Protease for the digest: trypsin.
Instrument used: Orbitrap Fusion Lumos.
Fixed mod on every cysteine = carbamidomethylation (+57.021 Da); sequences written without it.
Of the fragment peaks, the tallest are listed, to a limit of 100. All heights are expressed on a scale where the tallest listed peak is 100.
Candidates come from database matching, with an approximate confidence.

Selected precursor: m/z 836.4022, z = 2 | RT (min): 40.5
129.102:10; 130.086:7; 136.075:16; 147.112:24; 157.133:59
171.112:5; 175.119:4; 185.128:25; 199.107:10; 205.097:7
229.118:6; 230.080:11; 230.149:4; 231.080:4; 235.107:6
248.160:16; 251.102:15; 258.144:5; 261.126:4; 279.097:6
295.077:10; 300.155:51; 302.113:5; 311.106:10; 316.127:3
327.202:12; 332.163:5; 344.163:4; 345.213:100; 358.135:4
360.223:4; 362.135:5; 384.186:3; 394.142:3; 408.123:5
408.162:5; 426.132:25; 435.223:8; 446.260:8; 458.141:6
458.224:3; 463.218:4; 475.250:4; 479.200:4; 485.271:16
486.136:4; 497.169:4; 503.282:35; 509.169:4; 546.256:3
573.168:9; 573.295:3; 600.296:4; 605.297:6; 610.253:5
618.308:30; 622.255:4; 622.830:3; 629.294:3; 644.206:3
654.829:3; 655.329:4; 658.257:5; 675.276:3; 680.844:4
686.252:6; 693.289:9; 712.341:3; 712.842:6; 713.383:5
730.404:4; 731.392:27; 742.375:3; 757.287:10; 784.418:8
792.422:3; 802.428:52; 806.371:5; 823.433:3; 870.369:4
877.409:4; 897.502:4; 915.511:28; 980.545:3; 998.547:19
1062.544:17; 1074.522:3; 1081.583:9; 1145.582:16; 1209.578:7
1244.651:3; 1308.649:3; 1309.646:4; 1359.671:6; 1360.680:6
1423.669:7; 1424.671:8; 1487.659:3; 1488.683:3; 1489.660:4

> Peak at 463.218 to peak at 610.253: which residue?
The peaks are 147.035 apart, matching methionine (M) with oxidation with residue mass 147.035.

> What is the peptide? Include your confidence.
{"AIDYM(+15.99)M(+15.99)LALDGTPTK": 0.99}

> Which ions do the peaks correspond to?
{"y3": 345.213, "a2": 157.133, "y8": 802.428, "b3": 300.155, "y5": 503.282, "y6": 618.308, "y9": 915.511, "y7": 731.392, "int DYM(+15.99)": 426.132, "b2": 185.128, "y1": 147.112, "y10-CH4SO": 998.547, "y10": 1062.544, "y5-H2O": 485.271, "y11-CH4SO": 1145.582, "y2": 248.160, "Imm-Y": 136.075, "int DY-CO": 251.102, "y3-H2O": 327.202, "int M(+15.99)M(+15.99)": 295.077, "y1-H2O": 129.102, "b6": 757.287, "int YM(+15.99)": 311.106, "int TP": 199.107, "int DYM(+15.99)M(+15.99)": 573.168, "b6-CH4SO": 693.289, "y13-CH4SO isotope": 1424.671, "y4": 446.260, "y8-H2O": 784.418, "a4": 435.223, "y11": 1209.578, "y13-CH4SO": 1423.669, "y1-NH3": 130.086, "int YM(+15.99)M(+15.99)": 458.141, "int DY": 279.097, "y11^2+": 605.297, "int ID": 229.118, "int TP-CO": 171.112, "int M(+15.99)M(+15.99)L": 408.162, "b5": 610.253, "y7-H2O": 713.383, "int M(+15.99)LA": 332.163, "b7-CH4SO": 806.371, "y6-H2O": 600.296, "y2-H2O": 230.149, "b4": 463.218, "y12-CH4SO isotope": 1309.646, "int M(+15.99)M(+15.99)LA": 479.200, "b7": 870.369, "y9-H2O": 897.502, "int M(+15.99)L": 261.126, "b8-CH4SO": 877.409, "y13": 1487.659, "y12-CH4SO": 1308.649, "b5-CH4SO": 546.256, "y11-CH4SO^2+": 573.295}

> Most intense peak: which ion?
Peak at m/z 345.213, assigned y3: the last 3 residues (PTK), charge 1+.